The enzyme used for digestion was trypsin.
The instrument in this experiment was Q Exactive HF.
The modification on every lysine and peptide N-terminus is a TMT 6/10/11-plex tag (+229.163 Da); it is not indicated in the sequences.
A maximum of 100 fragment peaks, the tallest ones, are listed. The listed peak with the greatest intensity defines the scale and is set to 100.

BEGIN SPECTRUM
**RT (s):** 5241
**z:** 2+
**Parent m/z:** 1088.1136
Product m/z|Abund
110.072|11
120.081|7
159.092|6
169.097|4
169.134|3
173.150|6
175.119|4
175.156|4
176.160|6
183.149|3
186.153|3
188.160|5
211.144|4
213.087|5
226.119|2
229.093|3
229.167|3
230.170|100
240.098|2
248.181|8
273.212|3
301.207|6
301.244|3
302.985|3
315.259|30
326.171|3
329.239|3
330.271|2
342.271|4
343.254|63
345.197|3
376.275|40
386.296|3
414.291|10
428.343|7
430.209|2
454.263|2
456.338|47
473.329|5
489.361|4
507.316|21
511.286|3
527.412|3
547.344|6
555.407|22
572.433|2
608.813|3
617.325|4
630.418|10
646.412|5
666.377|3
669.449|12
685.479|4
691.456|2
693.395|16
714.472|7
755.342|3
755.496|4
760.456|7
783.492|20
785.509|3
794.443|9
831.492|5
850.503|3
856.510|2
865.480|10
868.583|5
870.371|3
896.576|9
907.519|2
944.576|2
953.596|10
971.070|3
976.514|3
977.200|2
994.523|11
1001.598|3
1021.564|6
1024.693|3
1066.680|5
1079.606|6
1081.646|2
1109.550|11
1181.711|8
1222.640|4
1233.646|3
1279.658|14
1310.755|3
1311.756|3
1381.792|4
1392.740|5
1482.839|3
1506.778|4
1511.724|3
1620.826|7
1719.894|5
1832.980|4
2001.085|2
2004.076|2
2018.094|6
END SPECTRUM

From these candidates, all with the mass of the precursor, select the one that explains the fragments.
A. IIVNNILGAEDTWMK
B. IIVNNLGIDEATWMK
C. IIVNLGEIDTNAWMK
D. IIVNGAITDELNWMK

Pick B, IIVNNLGIDEATWMK. Matched b and y ions by option: 20 for A, 26 for B, 13 for C and 12 for D.

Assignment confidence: very high
Fragment matches: imm. W (159.092), internal NN (229.093), whole tag (230.170), a1 (315.259), b1 (343.254), y1 (376.275), a2 (428.343), b2 (456.338), y2 (507.316), a3 (527.412), b3 (555.407), b4 (669.449), y3 (693.395), a5 (755.496), b5 (783.492), y4 (794.443), y5 (865.480), a6 (868.583), b6 (896.576), b7 (953.596), y6-H2O (976.514), y6 (994.523), b8 (1066.680), p-NH3++ (1079.606), y7 (1109.550), b9 (1181.711), y8 (1222.640), y9 (1279.658), b10 (1310.755), b10 isotope (1311.756), b11 (1381.792), y10 (1392.740), b12 (1482.839), y11 (1506.778), y12 (1620.826), y13 (1719.894), y14 (1832.980)